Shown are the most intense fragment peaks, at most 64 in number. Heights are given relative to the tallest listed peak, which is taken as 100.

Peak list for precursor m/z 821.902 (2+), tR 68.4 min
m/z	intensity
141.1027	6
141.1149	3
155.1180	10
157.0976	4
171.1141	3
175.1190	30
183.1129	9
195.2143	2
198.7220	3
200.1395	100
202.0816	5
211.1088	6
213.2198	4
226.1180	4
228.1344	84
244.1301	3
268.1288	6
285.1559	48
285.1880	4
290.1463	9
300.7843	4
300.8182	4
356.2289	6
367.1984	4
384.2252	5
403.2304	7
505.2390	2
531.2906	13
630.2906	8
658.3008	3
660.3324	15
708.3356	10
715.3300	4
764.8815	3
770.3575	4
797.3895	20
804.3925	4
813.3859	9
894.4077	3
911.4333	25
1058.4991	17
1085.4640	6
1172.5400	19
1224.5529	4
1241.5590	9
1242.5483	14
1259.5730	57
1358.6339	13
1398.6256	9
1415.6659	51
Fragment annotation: 157.0976 (internal GV), 171.1141 (internal IG), 175.1190 (y1), 200.1395 (a2), 202.0816 (internal SN), 211.1088 (b2-NH3), 226.1180 (internal GVS-H2O), 228.1344 (b2), 244.1301 (internal GVS), 268.1288 (b3-NH3), 285.1559 (b3), 290.1463 (y2), 356.2289 (a4), 367.1984 (b4-NH3), 384.2252 (b4), 403.2304 (y3), 531.2906 (y4), 630.2906 (y10(2+)), 660.3324 (y5), 708.3356 (y12(2+)), 764.8815 (y13(2+)), 797.3895 (y6), 813.3859 (precursor-NH3(2+)), 894.4077 (y7-NH3), 911.4333 (y7), 1058.4991 (y8), 1172.5400 (y9), 1241.5590 (y10-H2O), 1242.5483 (y10-NH3), 1259.5730 (y10), 1358.6339 (y11), 1398.6256 (y12-NH3), 1415.6659 (y12)
Top hit: NIGVSNFNHEQLDR
Chance of being right: 99%
Lower-ranked matches: none
Formula: C69H107N23O24
Backbone bonds with an ion: 13 of 13
Residues the ladder does not order: none

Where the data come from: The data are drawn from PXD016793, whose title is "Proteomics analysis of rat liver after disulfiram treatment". The sample material stems from Rattus norvegicus. Experimental condition: strain: Sprague-Dawley; material: liver; treatment: disulfiram; dose: 100 mg/kg body weight; medium: standard diet; time: 12 weeks. Protease used: trypsin. Fragment spectra were generated by HCD and measured on Q Exactive.